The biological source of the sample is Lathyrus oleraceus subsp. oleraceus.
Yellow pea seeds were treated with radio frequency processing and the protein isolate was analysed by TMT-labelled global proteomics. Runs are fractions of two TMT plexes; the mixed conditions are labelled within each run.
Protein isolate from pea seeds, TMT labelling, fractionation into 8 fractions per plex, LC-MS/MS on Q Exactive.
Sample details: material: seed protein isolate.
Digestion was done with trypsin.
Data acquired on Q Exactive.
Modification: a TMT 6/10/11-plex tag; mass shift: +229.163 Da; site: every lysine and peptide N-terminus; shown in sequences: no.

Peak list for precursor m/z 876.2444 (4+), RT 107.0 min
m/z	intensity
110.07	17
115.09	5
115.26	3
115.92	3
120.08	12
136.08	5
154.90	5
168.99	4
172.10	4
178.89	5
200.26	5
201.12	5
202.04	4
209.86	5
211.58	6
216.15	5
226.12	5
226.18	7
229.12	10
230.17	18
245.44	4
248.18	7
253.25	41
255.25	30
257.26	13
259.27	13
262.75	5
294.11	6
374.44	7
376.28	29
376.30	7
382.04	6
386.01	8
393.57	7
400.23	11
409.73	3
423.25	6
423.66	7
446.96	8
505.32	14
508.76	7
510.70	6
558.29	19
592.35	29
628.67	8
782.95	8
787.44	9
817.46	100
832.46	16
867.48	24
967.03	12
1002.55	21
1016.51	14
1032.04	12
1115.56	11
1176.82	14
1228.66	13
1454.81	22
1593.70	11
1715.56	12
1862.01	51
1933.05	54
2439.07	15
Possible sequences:
- SDWNGLNVLLLHAAQAAALDLGLVPQSEK (fairly confident)
Formula: C152[13C]8H259N39[15N]2O46
Monoisotopic mass: 3500.9397 Da
Mass error: +2.5 ppm
Backbone bonds with an ion: 12 of 28
Source protein: NADH dehydrogenase [ubiquinone] iron-sulfur protein 1, mitochondrial (KIW84_053522, A0A9D4WSZ6)
Residues: 547-575
Protein's organism: Pisum sativum
Measured neutral mass: 3500.948 Da
Residues whose order the peaks leave open: S1-N7, H12-A14, A18-V24, P25-Q26
Assignments: 376.28 is y1, 505.32 is y2, 592.35 is y3, 817.46 is y5, 1016.51 is b7, 1115.56 is b8, 1228.66 is b9, 1454.81 is b11, 867.48 is b14 2+, 1862.01 is b15, 1933.05 is b16, 967.03 is b16 2+, 1002.55 is b17 2+, 400.23 is y5-H2O 2+, 787.44 is b12-H2O 2+, 201.12 is LD-CO internal, 226.12 is PQ internal, 229.12 is LD internal, 110.07 is immonium H, 230.17 is cleaved tag